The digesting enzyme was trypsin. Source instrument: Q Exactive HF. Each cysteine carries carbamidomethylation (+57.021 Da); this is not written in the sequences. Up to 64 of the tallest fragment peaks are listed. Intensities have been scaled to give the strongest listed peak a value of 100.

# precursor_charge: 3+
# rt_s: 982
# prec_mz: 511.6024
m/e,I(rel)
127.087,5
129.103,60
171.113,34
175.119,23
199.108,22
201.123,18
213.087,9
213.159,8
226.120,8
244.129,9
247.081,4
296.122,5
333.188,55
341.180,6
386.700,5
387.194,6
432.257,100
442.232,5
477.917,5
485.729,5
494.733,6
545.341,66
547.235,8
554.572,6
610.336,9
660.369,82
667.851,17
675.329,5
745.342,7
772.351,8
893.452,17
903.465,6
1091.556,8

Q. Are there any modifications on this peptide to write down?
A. The answer is no.

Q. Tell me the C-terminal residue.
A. Arginine (R).

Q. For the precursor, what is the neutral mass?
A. In daltons, 1531.785, from (m/z − 1.00728) × 3.

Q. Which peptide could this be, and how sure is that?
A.
- TPDKTSDKDIVSAR | 0.99

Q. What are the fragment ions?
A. 171.113 a2, 175.119 y1, 199.108 b2, 213.087 PD internal, 213.159 IV internal, 244.129 DK internal, 296.122 b3-H2O, 333.188 y3, 341.180 PDK internal, 432.257 y4, 442.232 b4, 477.917 y13^3, 485.729 b9-H2O^2, 494.733 b9^2, 545.341 y5, 610.336 y11^2, 660.369 y6, 667.851 y12^2, 745.342 b7